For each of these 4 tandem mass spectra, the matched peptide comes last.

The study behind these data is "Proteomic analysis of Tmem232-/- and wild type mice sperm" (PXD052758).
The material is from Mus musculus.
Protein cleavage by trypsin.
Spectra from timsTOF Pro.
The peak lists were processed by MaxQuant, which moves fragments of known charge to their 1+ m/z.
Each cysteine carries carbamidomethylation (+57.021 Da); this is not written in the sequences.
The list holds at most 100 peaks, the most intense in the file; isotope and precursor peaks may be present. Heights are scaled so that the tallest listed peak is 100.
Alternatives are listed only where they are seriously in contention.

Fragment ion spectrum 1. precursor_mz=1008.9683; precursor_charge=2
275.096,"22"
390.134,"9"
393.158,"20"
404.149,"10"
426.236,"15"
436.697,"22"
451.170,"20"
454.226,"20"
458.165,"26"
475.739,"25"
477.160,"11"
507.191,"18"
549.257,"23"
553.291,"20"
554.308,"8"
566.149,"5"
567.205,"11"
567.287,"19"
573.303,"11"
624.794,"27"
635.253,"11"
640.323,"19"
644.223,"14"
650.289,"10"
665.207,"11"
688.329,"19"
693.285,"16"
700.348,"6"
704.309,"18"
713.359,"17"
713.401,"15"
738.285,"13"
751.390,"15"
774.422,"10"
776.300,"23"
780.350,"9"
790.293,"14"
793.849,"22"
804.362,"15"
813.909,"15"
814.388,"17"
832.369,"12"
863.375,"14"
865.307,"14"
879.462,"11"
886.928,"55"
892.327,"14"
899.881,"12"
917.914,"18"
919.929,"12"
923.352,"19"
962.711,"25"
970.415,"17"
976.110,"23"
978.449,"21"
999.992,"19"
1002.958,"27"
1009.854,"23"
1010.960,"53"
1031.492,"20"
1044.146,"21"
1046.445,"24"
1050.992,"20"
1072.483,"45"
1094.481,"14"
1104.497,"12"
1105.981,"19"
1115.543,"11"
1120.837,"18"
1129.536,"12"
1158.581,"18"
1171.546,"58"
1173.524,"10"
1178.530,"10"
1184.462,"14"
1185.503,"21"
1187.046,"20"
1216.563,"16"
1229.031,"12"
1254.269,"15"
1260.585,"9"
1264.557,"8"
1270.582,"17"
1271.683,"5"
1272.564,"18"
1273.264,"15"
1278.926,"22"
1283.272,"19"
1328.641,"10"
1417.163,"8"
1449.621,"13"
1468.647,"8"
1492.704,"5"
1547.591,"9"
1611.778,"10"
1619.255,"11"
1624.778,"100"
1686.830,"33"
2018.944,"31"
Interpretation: NMFPENLVQACFQQYK
Confidence: 90%
Backbone bonds with an ion: 4 of 15
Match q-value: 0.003
Species: Mus musculus
Observed mass: 2015.922 Da
Peak assignments:
1624.778,y13
1171.546,y9
1072.483,y8
393.158,b3
713.359,y5

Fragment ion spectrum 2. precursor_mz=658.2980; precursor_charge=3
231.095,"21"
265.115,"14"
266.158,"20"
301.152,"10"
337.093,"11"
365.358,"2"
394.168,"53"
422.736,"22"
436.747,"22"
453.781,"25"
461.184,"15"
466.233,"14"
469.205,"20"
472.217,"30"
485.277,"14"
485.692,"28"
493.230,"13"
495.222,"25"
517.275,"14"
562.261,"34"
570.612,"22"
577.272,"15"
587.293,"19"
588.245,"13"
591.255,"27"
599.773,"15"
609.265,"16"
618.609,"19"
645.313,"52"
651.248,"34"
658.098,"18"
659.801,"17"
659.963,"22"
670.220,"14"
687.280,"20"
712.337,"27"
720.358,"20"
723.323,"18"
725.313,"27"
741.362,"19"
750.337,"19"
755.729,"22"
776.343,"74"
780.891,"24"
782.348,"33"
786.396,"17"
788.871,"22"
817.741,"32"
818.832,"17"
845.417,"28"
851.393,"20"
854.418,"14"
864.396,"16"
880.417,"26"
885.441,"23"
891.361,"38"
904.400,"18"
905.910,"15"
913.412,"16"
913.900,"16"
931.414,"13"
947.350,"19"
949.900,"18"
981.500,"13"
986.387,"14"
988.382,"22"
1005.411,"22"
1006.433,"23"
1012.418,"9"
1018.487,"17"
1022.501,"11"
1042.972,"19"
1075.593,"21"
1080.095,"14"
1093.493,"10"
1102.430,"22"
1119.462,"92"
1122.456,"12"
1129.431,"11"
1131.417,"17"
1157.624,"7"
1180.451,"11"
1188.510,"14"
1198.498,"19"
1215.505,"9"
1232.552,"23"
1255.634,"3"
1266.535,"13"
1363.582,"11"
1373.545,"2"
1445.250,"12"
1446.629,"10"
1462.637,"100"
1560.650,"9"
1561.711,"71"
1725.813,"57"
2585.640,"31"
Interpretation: FTYVTELNNDMETMHK
Confidence: 99%
Backbone bonds with an ion: 10 of 15
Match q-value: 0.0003
Species: Mus musculus
Observed mass: 1971.872 Da
Peak assignments:
1462.637,y12
1119.462,y9
776.343,y6
1561.711,y13
645.313,y5
891.361,y7
1232.552,y10
1005.411,y8
988.382,y8-17
1102.430,y9-17
741.362,b6
723.323,b6-18
904.400,y15-18^2+
913.900,b15^2+
913.412,y15^2+
854.418,b7
493.230,int. YVTE
1215.505,y10-17

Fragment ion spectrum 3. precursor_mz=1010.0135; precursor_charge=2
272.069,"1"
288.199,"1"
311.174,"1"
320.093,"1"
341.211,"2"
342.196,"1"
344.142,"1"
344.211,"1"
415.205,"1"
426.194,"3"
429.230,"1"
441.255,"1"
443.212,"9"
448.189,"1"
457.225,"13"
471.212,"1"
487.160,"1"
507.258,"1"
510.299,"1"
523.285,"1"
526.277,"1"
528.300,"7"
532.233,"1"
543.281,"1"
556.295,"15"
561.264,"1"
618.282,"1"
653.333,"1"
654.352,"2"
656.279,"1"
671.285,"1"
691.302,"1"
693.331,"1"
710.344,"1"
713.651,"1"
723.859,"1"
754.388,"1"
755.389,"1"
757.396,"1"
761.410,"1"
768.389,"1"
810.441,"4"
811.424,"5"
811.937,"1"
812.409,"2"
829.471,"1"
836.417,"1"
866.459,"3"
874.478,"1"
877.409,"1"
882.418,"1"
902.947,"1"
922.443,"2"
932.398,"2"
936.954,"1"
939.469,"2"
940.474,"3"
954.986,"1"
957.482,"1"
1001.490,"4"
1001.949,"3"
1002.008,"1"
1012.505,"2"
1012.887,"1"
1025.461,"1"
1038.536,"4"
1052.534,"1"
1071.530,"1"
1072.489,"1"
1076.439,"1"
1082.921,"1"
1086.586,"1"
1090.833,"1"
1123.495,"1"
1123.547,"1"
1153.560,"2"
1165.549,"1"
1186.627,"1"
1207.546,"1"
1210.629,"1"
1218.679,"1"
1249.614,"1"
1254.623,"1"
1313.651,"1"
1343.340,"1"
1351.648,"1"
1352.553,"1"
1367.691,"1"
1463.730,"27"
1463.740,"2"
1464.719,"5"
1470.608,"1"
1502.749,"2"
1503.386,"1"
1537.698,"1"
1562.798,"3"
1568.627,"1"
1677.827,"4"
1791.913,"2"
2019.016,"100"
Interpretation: LDIDVPNVDVQGPELHMK
Confidence: 90%
Backbone bonds with an ion: 11 of 17
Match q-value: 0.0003
Species: Mus musculus
Observed mass: 2018.012 Da
Peak assignments:
2019.016,precursor
1463.730,y13
556.295,b5
457.225,b4
443.212,int. DIDV
528.300,y4
811.424,y7
1038.536,y9
1001.490,precursor-17^2+
1677.827,y15
1562.798,y14
866.459,b8
426.194,int. DVPN
939.469,y8
922.443,y8-17
1153.560,y10
344.142,int. DID
936.954,b17^2+
342.196,b3
754.388,y6
415.205,y3
723.859,y13-17^2+
429.230,a4

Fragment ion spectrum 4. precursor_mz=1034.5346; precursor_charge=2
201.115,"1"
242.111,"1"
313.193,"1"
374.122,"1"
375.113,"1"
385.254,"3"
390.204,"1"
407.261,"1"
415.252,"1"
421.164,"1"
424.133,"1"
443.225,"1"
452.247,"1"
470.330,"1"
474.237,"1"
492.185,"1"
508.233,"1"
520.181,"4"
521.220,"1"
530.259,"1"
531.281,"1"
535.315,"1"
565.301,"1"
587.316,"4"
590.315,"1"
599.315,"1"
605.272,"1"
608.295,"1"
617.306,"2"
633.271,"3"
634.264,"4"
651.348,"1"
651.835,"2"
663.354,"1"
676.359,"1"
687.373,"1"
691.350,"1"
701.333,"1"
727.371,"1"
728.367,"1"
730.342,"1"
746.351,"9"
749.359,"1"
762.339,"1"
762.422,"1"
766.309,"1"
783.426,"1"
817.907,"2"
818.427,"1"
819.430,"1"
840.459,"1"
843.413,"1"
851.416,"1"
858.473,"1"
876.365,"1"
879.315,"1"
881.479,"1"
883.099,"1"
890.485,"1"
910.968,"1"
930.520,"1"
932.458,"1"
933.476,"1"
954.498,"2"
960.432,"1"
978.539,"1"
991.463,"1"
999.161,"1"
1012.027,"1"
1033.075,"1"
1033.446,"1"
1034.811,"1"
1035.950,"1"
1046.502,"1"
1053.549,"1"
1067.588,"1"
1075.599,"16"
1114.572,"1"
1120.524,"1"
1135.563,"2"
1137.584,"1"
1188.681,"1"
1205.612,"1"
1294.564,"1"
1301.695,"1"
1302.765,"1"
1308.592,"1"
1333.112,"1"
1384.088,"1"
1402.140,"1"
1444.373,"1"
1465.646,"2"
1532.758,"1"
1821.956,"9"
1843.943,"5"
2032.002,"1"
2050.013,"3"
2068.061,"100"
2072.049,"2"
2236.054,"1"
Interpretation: [Gln->pyro-Glu]-QLPLTCAPHLNEQTPLPR
Confidence: 90%
Backbone bonds with an ion: 7 of 17
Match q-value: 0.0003
Species: Mus musculus
Observed mass: 2067.055 Da
Peak assignments:
2068.061,precursor
1843.943,y16
385.254,y3
954.498,y8
1114.572,b10
651.348,y11^2+
840.459,y7
1301.695,y11
1532.758,y13
1067.588,y9
749.359,b7-18